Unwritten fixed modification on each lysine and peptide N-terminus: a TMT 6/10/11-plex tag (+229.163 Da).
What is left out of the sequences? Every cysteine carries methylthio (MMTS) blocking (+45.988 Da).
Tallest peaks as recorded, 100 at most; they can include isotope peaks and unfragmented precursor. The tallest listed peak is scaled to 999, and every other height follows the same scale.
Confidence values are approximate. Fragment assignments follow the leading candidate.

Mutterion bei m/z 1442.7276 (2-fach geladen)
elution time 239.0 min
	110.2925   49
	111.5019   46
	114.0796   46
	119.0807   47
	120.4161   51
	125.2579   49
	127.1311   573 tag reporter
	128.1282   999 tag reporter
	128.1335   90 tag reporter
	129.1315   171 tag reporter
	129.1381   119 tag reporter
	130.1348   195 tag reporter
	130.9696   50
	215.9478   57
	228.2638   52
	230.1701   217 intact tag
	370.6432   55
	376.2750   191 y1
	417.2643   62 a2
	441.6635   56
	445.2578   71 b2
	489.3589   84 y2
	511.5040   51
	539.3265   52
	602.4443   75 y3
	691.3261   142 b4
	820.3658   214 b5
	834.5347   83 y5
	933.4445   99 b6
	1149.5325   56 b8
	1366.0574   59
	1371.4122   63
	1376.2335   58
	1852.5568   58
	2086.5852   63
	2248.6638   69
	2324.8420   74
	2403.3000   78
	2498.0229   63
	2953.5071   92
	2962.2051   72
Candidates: {"NTMDEISESSSTTFQYMTLLK": "90%"}
Elemental formula: C119[13C]8H204N26[15N]2O43S2
Cleavages seen: 9 of 20
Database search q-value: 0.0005

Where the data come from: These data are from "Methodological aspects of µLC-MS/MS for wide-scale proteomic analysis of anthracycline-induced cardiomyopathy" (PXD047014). Source organism: Oryctolagus cuniculus. The study tests whether microflow LC-MS/MS can replace nanoflow LC-MS/MS for deep TMT-based proteomics, applied to rabbit left ventricular myocardium from severe daunorubicin-induced cardiomyopathy. Three daunorubicin-treated and three saline control rabbits were TMT-labelled, pooled, and analysed after 1D or 2D (high-pH fractionation) separation. LV myocardium lysed in SDC/urea, TCEP/MMTS, acetone precipitation, Lys-C/trypsin digestion, TMT 10-plex labelling and pooling, high-pH reversed-phase fractionation, microflow (HALO C18, 1 mm) or nanoflow LC on Q Exactive Plus, positive mode MS2. The sample: strain: New Zealand White; material: left ventricular myocardium; tmt channels: daunorubicin-treated and saline control, 3 animals each. Enzyme used for proteolysis: trypsin. The fragments were produced by HCD.